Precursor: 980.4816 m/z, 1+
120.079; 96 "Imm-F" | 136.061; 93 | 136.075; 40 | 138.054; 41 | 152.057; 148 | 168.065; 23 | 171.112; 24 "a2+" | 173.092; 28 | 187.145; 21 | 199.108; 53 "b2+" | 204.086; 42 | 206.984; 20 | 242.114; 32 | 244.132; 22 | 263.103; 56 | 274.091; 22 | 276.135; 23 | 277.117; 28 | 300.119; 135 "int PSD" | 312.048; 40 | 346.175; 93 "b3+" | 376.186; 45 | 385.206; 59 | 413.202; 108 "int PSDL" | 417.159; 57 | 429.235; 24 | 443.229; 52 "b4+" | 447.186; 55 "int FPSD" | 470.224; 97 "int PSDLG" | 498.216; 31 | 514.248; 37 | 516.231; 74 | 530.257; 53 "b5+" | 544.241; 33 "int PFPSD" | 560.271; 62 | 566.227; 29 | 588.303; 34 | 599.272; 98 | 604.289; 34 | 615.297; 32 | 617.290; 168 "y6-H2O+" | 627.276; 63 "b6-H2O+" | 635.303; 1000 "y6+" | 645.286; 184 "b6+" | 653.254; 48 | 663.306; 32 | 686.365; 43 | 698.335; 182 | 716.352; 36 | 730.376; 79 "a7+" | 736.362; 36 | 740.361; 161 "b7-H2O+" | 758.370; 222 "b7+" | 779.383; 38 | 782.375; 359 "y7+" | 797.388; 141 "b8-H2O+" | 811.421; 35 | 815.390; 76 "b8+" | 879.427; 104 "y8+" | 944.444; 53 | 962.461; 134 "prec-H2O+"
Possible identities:
- TPFPSDLGF: 0.99
Chemical formula: C47H65N9O14
Theoretical neutral mass: 979.4651 Da
Backbone bonds with an ion: 8 of 8
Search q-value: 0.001
Protein: Nucleic acid dioxygenase ALKBH1 (ALKBH1, Q13686)
Protein positions: 190-198
Precursor neutral mass: 979.474 Da
Order not fixed by the main ion series: none

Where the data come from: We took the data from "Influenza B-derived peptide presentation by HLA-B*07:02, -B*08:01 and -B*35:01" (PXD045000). Sample species: Homo sapiens. Sample conditions: strain: C1R.B*35:01; material: B-lymphoblastoid cells; genotype: transfected with HLA-B*35:01; treatment: uninfected; extract: HLA class I peptides immunopurified with W6/32 antibody; fraction: pool 3. No protease was added before measurement. Source instrument: Q Exactive.